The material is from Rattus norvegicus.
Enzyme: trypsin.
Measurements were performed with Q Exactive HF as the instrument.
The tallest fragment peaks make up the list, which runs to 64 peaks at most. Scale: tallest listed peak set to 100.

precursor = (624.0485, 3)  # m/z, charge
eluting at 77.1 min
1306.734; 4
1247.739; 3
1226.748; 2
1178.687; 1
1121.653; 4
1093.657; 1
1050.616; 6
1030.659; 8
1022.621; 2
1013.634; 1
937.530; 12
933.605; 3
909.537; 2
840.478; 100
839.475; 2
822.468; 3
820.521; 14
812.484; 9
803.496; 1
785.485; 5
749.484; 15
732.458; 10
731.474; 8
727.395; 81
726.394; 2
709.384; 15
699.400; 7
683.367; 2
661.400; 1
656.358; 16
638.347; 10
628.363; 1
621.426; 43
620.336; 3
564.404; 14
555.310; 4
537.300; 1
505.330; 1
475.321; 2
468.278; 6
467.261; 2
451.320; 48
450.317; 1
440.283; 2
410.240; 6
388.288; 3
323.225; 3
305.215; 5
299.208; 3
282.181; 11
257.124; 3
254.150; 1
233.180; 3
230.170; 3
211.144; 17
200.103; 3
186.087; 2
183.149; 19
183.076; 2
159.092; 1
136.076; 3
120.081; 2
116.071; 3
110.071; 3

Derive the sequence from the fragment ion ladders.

The precursor m/z of 624.0485 at charge 3+ translates to a neutral mass of 1869.124 Da.

y ladder, starting at 19.018 for water plus a proton, read from the C-terminus:
y1 451.320: +432.302 = K(+304.21)
y2 564.404: +113.084 = L/I
y3 621.426: +57.022 = G
y4 749.484: +128.058 = Q
y5 820.521: +71.037 = A
y6 933.605: +113.084 = L/I
y7 1030.659: +97.054 = P
Last y -> MH+ (whole peptide): 839.47 = an unassigned stretch

b series, N-terminal end first, starting from the mass of a proton (1.007):
b1 468.278: +467.271 = Y with the terminal +304.21
b2 555.310: +87.032 = S
b3 656.358: +101.048 = T
b4 727.395: +71.037 = A
b5 840.478: +113.083 = L/I
b6 937.530: +97.052 = P
b7 1050.616: +113.086 = L/I
b8 1121.653: +71.037 = A
b10 1306.734: +185.081 = a mass that would fit A + N, or G + Q
End of the b ladder to MH+ - H2O: 545.39 = a mass that would fit K(+304.21) + L/I

matched_peptide = (tmtpro)-YSTALPLAQGIK(tmtpro); calculated_mass = 1869.122 Da. The masses do not tell L from I, so that choice is not read from the ladders.

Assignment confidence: 0.99
Peaks accounted for: Y immonium 136.076 | int(LP-CO) 183.149 | int(QG) 186.087 | int(AQ) 200.103 | int(LP) 211.144 | int(AQG) 257.124 | int(ALP) 282.181 | whole tag 305.215 | int(PLAQ) 410.240 | a1 440.283 | y1 451.320 | int(PLAQG) 467.261 | b1 468.278 | b2-H2O 537.300 | b2 555.310 | y2 564.404 | y3 621.426 | a3 628.363 | b3-H2O 638.347 | b3 656.358 | a4 699.400 | b4-H2O 709.384 | b4 727.395 | y4-H2O 731.474 | y4-NH3 732.458 | y4 749.484 | y5-NH3 803.496 | a5 812.484 | y5 820.521 | b5-H2O 822.468 | b5 840.478 | a6 909.537 | y6 933.605 | b6 937.530 | y7-NH3 1013.634 | a7 1022.621 | y7 1030.659 | b7 1050.616 | a8 1093.657 | b8 1121.653 | b10 1306.734